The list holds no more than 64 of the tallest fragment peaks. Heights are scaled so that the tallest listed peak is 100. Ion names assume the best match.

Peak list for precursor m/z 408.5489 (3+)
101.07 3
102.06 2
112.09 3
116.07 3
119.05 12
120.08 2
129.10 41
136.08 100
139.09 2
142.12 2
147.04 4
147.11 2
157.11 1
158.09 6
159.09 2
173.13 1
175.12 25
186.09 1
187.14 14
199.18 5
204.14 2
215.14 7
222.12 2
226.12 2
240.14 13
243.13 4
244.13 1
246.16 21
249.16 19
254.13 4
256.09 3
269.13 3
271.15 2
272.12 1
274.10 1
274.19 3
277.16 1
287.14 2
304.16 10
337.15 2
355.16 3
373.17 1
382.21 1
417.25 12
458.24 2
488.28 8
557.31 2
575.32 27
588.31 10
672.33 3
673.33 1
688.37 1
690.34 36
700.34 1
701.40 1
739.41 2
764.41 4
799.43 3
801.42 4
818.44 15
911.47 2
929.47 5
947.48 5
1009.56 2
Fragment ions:
- y1+ +R, 175.12
- y2+ +E, 304.16
- y3+ +L, 417.25
- y4+ +A, 488.28
- y5+ +S, 575.32
- y6+ +D, 690.34
- y7+ +K, 818.44
- y8+ +E, 947.48
- b2+ +YI, 277.16
- y1-H2O+, 157.11
- y1-NH3+, 158.09
- y2-NH3+, 287.14
- y5-H2O+, 557.31
- y6-H2O+, 672.33
- y8-H2O+, 929.47
- a2+, 249.16
- internal-IE-CO, 215.14
- internal-IE, 243.13
- internal-KD, 244.13
- internal-DSA-H2O, 256.09
- internal-DSA, 274.10
- internal-EKD-H2O, 355.16
- internal-EKD, 373.17
- immonium E, 102.06
- immonium R-NH3, 112.09
- immonium Y, 136.08
Assignment: YIEKDSALER
Confidence in the match: very strong, 99%
PTMs: none | Calculated monoisotopic mass: 1222.6194 Da | Explained intensity: 62% | Cleavages seen: 8 of 9 | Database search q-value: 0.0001 | Precursor neutral mass: 1222.625 Da | Order not fixed by the main ion series: Y1-I2

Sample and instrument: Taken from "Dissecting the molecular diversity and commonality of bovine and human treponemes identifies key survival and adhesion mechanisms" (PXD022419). Sample conditions: material: cell pellet. Proteins were subjected to digestion with trypsin. Instrument for these spectra: Q Exactive.